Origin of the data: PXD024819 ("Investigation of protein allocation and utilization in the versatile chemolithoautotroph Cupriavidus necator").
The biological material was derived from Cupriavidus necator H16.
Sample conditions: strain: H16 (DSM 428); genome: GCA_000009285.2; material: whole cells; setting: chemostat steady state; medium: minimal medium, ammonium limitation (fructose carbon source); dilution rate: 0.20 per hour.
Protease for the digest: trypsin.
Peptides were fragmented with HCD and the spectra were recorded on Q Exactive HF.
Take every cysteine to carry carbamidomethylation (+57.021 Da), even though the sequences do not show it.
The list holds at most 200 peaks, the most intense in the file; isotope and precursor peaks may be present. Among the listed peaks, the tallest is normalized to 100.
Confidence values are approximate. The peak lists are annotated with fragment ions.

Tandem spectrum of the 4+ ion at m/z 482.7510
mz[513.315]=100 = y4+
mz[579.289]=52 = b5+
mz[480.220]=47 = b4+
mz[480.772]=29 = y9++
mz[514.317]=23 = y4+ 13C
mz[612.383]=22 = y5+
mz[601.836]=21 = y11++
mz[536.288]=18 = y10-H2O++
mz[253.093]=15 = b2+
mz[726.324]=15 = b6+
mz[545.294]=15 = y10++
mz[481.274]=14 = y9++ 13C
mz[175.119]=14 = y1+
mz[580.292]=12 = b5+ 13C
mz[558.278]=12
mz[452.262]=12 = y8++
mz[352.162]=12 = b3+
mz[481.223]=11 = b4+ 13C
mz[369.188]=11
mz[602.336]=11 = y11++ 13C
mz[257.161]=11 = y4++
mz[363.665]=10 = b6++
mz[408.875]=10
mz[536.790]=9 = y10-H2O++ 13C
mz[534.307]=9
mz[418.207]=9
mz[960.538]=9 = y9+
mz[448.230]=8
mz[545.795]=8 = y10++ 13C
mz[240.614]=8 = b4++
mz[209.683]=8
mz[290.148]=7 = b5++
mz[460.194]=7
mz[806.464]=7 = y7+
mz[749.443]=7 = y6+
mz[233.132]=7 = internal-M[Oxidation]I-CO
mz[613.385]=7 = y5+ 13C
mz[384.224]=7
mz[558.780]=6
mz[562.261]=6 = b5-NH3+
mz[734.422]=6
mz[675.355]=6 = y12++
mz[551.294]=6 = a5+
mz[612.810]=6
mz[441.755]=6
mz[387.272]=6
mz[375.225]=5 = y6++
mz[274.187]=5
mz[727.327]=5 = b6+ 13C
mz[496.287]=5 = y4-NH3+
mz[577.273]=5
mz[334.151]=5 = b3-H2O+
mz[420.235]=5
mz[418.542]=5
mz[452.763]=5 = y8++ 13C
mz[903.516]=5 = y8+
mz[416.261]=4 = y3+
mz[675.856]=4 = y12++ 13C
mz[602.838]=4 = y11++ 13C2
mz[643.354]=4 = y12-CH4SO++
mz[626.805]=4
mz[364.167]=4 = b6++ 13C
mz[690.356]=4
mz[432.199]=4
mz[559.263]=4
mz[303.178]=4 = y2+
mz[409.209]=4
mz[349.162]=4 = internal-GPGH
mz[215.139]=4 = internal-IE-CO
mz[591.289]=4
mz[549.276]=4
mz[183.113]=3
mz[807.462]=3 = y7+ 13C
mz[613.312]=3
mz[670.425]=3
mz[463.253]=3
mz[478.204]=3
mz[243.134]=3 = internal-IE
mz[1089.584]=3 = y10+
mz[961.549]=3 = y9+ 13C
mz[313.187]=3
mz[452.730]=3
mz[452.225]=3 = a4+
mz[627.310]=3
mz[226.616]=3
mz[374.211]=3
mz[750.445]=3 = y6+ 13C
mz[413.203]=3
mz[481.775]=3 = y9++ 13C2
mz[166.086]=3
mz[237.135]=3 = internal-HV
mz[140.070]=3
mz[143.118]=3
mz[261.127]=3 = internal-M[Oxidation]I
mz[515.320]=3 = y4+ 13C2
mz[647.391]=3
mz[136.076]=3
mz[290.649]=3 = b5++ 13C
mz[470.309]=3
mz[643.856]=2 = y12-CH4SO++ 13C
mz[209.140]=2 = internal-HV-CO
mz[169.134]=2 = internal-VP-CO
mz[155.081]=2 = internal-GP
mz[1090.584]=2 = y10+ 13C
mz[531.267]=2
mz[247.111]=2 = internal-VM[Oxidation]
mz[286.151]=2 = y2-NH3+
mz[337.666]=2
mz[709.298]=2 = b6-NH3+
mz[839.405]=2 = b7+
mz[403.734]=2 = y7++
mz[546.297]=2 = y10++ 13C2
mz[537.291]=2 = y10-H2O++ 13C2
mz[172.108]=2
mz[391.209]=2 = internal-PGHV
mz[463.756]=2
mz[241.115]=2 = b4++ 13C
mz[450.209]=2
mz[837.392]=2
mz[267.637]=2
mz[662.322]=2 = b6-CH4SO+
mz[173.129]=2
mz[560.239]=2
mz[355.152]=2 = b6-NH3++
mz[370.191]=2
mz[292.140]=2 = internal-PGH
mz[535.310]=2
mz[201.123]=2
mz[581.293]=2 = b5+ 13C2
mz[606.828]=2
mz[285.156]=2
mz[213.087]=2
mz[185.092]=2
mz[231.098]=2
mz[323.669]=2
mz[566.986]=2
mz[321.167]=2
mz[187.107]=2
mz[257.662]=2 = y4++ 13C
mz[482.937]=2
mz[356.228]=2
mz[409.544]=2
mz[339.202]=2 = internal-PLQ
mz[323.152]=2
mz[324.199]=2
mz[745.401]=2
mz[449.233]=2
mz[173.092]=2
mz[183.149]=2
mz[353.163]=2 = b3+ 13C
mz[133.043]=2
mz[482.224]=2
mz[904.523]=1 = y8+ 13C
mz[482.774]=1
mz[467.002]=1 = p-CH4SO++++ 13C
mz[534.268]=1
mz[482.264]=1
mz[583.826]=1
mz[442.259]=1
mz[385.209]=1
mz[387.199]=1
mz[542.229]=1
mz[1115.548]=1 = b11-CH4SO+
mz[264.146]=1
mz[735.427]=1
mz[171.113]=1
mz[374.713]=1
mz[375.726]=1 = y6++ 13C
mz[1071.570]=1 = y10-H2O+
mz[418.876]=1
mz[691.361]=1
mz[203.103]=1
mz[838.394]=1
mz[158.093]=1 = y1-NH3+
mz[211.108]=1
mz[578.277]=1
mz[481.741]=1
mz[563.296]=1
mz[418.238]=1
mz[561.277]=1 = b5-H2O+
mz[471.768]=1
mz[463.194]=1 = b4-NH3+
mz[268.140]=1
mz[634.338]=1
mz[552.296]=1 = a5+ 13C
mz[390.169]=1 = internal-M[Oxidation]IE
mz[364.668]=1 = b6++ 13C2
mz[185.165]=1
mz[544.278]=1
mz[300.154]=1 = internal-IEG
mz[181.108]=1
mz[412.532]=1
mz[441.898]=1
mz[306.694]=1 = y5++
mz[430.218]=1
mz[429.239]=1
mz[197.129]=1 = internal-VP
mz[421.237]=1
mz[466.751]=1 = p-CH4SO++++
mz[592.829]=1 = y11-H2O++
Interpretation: HDVQVM[Oxidation]IEGPGHVPLQR
Probability correct: 0.99
Other contenders: none
Matched intensity: 71%; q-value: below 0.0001; Order not fixed by the main ion series: H1-D2